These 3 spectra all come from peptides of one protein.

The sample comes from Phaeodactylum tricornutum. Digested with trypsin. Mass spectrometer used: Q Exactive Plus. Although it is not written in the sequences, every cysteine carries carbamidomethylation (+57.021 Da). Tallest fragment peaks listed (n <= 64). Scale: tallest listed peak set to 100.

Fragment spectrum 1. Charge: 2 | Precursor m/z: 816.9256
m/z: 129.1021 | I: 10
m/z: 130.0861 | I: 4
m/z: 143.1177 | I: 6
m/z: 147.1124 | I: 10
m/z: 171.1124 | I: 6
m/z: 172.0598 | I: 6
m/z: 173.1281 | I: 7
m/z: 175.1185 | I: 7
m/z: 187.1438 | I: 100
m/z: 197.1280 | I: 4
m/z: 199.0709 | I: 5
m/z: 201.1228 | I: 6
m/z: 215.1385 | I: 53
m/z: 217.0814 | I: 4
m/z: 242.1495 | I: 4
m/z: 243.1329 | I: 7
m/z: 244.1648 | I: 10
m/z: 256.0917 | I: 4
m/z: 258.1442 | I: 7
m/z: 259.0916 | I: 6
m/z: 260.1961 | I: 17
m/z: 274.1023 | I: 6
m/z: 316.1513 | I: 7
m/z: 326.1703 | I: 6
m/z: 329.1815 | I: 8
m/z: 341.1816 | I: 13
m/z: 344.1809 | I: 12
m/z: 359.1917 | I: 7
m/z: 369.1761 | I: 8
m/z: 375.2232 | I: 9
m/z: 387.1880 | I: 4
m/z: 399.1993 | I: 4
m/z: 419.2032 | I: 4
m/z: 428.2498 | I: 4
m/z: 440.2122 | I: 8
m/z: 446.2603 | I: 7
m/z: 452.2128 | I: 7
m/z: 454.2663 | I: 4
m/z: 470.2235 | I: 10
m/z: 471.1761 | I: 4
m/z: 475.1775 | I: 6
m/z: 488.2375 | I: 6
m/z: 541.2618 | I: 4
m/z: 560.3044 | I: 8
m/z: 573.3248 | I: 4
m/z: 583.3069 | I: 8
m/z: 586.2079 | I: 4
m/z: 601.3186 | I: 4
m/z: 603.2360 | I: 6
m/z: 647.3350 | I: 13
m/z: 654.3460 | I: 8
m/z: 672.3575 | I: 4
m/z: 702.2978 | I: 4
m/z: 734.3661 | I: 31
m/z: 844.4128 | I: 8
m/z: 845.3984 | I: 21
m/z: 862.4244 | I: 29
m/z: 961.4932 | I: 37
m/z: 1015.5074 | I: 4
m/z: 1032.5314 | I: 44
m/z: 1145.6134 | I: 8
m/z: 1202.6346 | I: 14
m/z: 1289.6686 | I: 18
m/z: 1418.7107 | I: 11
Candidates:
1. TLESGLAVQSSNADLK 99%
Matched peaks:
mz,ion
129.1021,y1-H2O
130.0861,y1-NH3
143.1177,GL-CO internal
147.1124,y1
171.1124,GL internal
187.1438,a2
197.1280,b2-H2O
199.0709,ES-H2O internal
215.1385,b2
217.0814,ES internal
242.1495,GLA internal
243.1329,LE internal
256.0917,ESG-H2O internal
258.1442,SGL internal
260.1961,y2
274.1023,ESG internal
326.1703,b3-H2O
329.1815,SGLA internal
344.1809,b3
375.2232,y3
387.1880,LESG internal
428.2498,y4-H2O
446.2603,y4
470.2235,b5-H2O
488.2375,b5
560.3044,y5
573.3248,a6
583.3069,b6-H2O
601.3186,b6
647.3350,y6
654.3460,b7-H2O
672.3575,b7
734.3661,y7
844.4128,y8-H2O
845.3984,y8-NH3
862.4244,y8
961.4932,y9
1015.5074,y10-NH3
1032.5314,y10
1145.6134,y11
1202.6346,y12
1289.6686,y13
1418.7107,y14

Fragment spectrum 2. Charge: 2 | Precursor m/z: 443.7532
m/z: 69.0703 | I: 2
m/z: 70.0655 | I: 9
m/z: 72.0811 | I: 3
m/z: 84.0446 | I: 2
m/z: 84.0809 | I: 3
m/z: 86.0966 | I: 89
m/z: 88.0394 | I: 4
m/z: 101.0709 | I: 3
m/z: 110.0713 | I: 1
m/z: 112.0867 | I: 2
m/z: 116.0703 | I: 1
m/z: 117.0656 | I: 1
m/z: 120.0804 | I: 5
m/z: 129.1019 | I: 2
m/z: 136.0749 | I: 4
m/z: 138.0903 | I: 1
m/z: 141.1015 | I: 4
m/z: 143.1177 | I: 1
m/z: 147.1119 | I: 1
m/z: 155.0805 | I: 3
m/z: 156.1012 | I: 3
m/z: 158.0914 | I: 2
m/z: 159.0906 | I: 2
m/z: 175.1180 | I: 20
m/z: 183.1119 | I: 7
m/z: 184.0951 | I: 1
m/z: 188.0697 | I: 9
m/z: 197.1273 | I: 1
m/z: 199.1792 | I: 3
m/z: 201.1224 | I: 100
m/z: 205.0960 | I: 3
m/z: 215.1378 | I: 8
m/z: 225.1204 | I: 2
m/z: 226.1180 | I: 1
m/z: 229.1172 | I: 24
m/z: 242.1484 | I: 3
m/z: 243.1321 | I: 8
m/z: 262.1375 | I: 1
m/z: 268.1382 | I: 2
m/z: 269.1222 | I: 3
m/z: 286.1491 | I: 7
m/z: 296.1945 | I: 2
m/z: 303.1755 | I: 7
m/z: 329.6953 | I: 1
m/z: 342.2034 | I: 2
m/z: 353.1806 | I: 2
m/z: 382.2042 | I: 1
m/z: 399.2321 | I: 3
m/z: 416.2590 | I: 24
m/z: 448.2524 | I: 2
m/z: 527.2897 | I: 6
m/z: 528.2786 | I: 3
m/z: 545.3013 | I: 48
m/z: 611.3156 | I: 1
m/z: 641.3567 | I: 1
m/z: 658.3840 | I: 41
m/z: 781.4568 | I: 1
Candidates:
1. DLIELQR 99%
Matched peaks:
mz,ion
84.0446,imm(E-H2O)
86.0966,imm(L/I)
88.0394,a1
101.0709,imm(Q)
112.0867,imm(R-NH3)
158.0914,y1-NH3
175.1180,y1
201.1224,a2
215.1378,IE-CO internal
225.1204,IE-H2O internal
229.1172,b2
242.1484,LQ internal
243.1321,IE internal
286.1491,y2-NH3
303.1755,y2
329.6953,y5++
342.2034,b3
399.2321,y3-NH3
416.2590,y3
527.2897,y4-H2O
528.2786,y4-NH3
545.3013,y4
641.3567,y5-NH3
658.3840,y5

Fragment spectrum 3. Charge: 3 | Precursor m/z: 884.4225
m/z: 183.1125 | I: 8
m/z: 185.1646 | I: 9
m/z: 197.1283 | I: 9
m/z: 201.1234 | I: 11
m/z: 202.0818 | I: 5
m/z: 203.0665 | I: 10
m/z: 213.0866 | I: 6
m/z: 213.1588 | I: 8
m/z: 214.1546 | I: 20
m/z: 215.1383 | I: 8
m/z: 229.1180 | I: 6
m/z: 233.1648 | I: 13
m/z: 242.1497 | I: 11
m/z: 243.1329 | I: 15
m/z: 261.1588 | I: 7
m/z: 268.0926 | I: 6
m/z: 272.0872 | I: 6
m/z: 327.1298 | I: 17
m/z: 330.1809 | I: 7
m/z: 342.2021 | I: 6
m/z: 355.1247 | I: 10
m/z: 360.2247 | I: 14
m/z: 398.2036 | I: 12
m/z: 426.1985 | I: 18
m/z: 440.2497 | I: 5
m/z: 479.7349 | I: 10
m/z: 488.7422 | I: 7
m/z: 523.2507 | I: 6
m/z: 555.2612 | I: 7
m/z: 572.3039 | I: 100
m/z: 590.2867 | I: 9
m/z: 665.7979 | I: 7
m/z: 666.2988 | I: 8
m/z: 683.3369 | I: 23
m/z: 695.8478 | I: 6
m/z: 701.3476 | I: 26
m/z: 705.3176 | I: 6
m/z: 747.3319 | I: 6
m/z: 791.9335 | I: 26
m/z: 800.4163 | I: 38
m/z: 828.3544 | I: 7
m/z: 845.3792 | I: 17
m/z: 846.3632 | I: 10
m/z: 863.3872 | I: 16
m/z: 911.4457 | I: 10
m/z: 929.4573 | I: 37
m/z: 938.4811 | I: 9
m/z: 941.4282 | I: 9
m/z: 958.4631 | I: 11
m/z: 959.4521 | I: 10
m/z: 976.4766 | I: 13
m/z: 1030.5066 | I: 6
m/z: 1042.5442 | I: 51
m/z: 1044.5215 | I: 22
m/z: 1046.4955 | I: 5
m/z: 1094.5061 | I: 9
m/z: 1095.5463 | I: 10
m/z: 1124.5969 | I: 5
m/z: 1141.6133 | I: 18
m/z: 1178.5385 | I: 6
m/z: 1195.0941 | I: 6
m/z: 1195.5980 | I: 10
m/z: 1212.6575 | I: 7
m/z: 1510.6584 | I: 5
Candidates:
1. QISNFDGTISDCTAVLEVEPDNVK 99%
Matched peaks:
mz,ion
183.1125,IS-H2O internal
185.1646,VL-CO internal
197.1283,TI-H2O internal
201.1234,IS internal
202.0818,SN internal
203.0665,SD internal
213.0866,PD internal
213.1588,VL internal
214.1546,a2
215.1383,TI internal
229.1180,EV internal
242.1497,b2
243.1329,LE internal
327.1298,PDN internal
342.2021,VLE internal
360.2247,y3
426.1985,b4-NH3
572.3039,y5
590.2867,b5
683.3369,y6-H2O
701.3476,y6
705.3176,b6
800.4163,y7
845.3792,b8-H2O
846.3632,b8-NH3
863.3872,b8
911.4457,y8-H2O
929.4573,y8
958.4631,b9-H2O
959.4521,b9-NH3
976.4766,b9
1042.5442,y9
1124.5969,y10-NH3
1141.6133,y10
1178.5385,b11
1212.6575,y11
1510.6584,b14

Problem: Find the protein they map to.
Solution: Uncharacterized protein (PTTT1_LOCUS17549, A0A8J9X3T6).

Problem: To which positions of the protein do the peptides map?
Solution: TLESGLAVQSSNADLK (96-111), DLIELQR (116-122), QISNFDGTISDCTAVLEVEPDNVK (241-264).

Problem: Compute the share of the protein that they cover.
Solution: 47 of 304 residues, which is 15%.